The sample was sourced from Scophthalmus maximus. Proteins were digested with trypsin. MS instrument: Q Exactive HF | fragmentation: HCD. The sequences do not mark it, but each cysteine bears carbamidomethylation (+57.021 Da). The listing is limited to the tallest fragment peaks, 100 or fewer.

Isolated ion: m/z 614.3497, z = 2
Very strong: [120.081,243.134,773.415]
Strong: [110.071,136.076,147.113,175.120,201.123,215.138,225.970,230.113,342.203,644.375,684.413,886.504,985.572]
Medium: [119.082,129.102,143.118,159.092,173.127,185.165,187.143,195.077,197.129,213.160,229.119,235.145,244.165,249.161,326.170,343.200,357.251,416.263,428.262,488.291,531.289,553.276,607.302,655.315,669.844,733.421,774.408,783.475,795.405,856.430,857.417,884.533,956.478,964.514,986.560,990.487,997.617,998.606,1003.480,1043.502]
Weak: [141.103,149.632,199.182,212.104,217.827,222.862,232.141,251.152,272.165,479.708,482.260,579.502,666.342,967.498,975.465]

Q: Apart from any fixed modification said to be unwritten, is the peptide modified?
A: Yes, the peptide bears deamidation on N7.

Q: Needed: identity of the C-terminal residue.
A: It is arginine (R).

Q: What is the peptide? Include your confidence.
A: LEVIELN(+0.98)ALGR [99%]

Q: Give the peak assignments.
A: y1 (175.120) | y2 (232.141) | y4 (416.263) | y5 (531.289) | y6 (644.375) | y7 (773.415) | y8 (886.504) | y9 (985.572) | b2 (243.134) | b3 (342.203) | a2 (215.138)

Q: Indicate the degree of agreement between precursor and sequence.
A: The calculated value is m/z 614.3508, and the resulting error is -1.8 ppm.